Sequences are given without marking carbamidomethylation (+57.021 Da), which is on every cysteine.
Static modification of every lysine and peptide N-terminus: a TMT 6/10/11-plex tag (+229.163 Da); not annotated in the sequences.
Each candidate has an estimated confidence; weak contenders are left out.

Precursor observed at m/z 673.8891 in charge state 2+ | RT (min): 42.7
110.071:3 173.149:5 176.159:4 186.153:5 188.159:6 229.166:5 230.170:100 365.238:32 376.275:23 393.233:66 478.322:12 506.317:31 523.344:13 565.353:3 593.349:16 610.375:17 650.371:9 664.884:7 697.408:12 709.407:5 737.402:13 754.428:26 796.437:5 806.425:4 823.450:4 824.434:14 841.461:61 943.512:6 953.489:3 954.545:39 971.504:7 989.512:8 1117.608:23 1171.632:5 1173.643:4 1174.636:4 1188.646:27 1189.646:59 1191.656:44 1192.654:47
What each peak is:
ion	m/z
y1	376.28
y2	523.34
y3	610.38
y4	697.41
y5	754.43
y6	841.46
y7	954.55
b1	393.23
b2	506.32
b3	593.35
b4	650.37
b5	737.40
b6	824.43
b7	971.50
y6-H2O	823.45
b6-H2O	806.43
b7-H2O	953.49
a1	365.24
a2	478.32
a3	565.35
a5	709.41
a6	796.44
a7	943.51
precursor-H2O^2	664.88
cleaved tag	230.17
Proposed sequence: YISGSSFK
Estimated probability: 99%
PTMs: only the fixed ones
Elemental formula: C57[13C]8H101N11[15N]2O17
Mass error: -0.8 ppm
Share of listed intensity explained: 68%
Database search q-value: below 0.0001
Source protein: Estradiol 17 beta-dehydrogenase 5 (Akr1c6, P70694)
Location: 305-312
Order not shown by the fragments: none

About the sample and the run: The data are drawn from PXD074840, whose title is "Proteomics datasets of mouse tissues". Organism of origin: Mus musculus. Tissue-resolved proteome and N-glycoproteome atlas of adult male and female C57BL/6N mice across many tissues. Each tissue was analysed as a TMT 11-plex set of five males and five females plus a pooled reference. The sample: strain: C57BL/6N; sex: male and female mixed in TMT set. The sample was digested using trypsin. Instrument and fragmentation method: Orbitrap Exploris 240, HCD.